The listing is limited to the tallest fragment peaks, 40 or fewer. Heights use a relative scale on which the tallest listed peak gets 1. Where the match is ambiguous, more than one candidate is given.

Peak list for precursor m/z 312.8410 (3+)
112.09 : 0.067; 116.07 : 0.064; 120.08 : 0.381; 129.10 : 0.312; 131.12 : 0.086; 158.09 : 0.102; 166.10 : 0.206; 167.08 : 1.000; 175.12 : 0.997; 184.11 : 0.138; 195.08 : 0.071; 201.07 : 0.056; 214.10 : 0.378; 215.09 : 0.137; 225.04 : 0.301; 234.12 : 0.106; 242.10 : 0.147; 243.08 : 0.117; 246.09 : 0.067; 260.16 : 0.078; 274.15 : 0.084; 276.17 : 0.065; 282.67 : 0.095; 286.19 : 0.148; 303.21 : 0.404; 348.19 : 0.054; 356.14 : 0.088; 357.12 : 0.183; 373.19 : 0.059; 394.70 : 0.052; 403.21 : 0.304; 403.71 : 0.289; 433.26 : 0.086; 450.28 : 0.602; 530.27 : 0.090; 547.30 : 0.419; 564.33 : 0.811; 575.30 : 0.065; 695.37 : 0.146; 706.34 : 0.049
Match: IQMNFKR
Chance of being right: 99%
Also possible: -
PTMs: none
Elemental formula: C41H69N13O10S
Calculated monoisotopic mass: 935.5011 Da
Matched intensity: 55%
Bond coverage: 5 of 6
Observed mass: 935.501 Da
Residues the ladder does not order: I1-Q2
Annotation: {"175.12": "y1", "564.33": "y4", "450.28": "y3", "547.30": "y4-NH3", "303.21": "y2", "120.08": "F immonium", "403.71": "y6-NH3^2", "286.19": "y2-NH3", "695.37": "y5", "158.09": "y1-NH3", "282.67": "y4^2", "433.26": "y3-NH3", "274.15": "y4-NH3^2", "112.09": "R-NH3 immonium", "246.09": "internal MN", "276.17": "internal FK", "373.19": "b3", "348.19": "y5^2"}

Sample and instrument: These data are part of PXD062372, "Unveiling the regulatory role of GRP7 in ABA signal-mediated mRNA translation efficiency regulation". Sample organism: Arabidopsis thaliana. The sample: material: seedlings, 3 days old; strain: Col-0; genotype: pACTIN2::FLAG-eL18y transgenic; extract: anti-FLAG immunoprecipitate; method: in-gel digest, nanoLC-MS/MS Q Exactive. Digestion of the proteins employed trypsin. Fragmentation used: HCD.